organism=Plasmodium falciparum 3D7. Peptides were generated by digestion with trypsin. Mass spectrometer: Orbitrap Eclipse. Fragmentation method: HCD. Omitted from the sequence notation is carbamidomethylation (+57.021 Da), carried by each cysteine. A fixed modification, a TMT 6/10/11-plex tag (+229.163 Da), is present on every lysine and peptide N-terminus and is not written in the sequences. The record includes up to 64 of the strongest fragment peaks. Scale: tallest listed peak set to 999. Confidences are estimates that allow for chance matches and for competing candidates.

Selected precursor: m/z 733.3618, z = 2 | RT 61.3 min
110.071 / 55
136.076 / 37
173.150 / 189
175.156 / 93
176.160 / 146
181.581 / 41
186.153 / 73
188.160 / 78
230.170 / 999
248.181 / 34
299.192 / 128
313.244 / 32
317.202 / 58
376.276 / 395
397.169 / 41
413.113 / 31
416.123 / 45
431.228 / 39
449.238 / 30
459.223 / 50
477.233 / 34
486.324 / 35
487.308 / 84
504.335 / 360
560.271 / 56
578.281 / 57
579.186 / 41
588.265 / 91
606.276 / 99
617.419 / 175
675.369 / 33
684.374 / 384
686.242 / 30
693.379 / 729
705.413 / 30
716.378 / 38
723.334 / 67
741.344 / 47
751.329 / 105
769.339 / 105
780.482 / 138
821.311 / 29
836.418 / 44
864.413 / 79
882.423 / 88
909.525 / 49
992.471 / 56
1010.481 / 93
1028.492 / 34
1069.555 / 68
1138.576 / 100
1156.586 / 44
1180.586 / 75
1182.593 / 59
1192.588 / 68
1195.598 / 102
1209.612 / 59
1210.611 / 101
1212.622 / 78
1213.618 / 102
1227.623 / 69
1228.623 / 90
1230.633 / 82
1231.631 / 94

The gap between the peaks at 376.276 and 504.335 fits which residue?
Observed 128.059, residue mass 128.059, matched to glutamine (Q).

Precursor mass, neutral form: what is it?
Take the m/z, subtract 1.00728, multiply what remains by 2, and you get 1464.709 Da.

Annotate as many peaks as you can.
376.276 y1 +K, 504.335 y2 +Q, 617.419 y3 +L, 780.482 y4 +Y, 909.525 y5 +E, 1069.555 y6 +C, 397.169 b1 +S[Phospho], 686.242 b3 +CE, 486.324 y2-H2O, 487.308 y2-NH3, 459.223 b2-H3PO4, 588.265 b3-H3PO4, 751.329 b4-H3PO4, 864.413 b5-H3PO4, 992.471 b6-H3PO4, 684.374 precursor-H3PO4++, 136.076 Y immonium, 230.170 intact tag

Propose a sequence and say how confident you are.
S[Phospho]CEYLQK, probability 0.99

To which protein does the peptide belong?
RAVE complex protein Rav1 C-terminal domain-containing protein (PF3D7_0804500, A0A143ZZV5), residues 3856 to 3862.

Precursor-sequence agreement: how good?
The calculated value is m/z 733.3618, and the resulting error is +0.1 ppm.

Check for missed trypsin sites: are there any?
No.

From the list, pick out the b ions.
b1 and b3.